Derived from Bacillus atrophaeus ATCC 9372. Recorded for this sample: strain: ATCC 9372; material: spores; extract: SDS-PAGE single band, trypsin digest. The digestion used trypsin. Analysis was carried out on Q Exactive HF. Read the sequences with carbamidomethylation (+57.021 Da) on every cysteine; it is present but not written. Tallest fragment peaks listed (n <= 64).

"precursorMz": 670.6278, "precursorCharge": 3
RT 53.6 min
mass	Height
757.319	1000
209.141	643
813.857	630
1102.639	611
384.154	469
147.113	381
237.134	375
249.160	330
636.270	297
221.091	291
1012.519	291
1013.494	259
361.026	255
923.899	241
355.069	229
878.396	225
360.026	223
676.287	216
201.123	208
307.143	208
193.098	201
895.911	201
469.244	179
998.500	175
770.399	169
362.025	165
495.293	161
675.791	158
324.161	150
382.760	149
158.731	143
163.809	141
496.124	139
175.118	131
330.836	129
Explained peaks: y1 +K (147.113); y2 +C (307.143); y6 (636.270); y12++ (675.791); y13++ +Y (757.319); y14++ +I (813.857); y16++ +GY (923.899); b2 +YG (221.091); b3 +Y (384.154); a2 (193.098); y12++ iso1 (676.287)
Possible identities:
1. YGYIYVDRDNDGNGTCK 0.99
Monoisotopic mass: 2008.8585 Da; Bonds covered: 8 of 16; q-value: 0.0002; Taxon: Bacillus atrophaeus